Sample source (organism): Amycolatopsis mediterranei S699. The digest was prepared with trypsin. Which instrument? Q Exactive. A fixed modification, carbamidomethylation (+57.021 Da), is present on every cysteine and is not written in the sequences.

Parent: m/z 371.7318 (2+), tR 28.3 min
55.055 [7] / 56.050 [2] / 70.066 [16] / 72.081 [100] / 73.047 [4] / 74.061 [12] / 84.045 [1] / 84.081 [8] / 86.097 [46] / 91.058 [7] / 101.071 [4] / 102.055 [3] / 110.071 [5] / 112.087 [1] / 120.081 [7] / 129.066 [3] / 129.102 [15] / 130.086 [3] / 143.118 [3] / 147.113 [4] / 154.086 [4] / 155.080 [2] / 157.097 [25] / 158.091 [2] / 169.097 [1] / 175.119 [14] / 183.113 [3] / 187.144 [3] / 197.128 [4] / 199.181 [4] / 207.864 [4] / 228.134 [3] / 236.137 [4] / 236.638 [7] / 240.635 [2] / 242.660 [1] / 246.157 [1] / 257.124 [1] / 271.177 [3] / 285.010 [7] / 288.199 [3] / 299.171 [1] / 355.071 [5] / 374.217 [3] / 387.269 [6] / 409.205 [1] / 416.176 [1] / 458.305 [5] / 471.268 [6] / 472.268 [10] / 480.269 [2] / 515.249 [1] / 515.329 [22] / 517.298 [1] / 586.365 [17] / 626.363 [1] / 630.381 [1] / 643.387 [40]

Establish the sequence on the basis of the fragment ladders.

In neutral form, the 2+ precursor at m/z 371.7318 has a mass of 741.449 Da.

We read the y series from the C-terminus, starting from water plus a proton (19.018):
y1 175.119: +156.101 = R
y2 288.199: +113.080 = L/I
y3 387.269: +99.070 = V
y4 458.305: +71.036 = A
y5 515.329: +57.024 = G
y6 586.365: +71.036 = A
y7 643.387: +57.022 = G
Going from the last y ion to the whole peptide (MH+): 99.07 = V

The b ions, taken from the N-terminus, build up from a proton (1.007):
b 157.097: +156.090 = possibly R, or G + V
b 228.134: +71.037 = A

The matched peptide reads VGAGAVLR and has a calculated mass of 741.450 Da. The ladders do not distinguish L from I.

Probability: 99%
Peak annotations: 72.081 [imm V], 86.097 [imm L/I], 101.071 [internal GA-CO], 112.087 [imm R-NH3], 129.066 [internal GA], 129.102 [a2], 157.097 [b2], 158.091 [y1-NH3], 175.119 [y1], 228.134 [b3], 257.124 [internal GAGA], 271.177 [y2-NH3], 288.199 [y2], 299.171 [internal AGAV], 387.269 [y3], 458.305 [y4], 515.329 [y5], 586.365 [y6], 626.363 [y7-NH3], 643.387 [y7]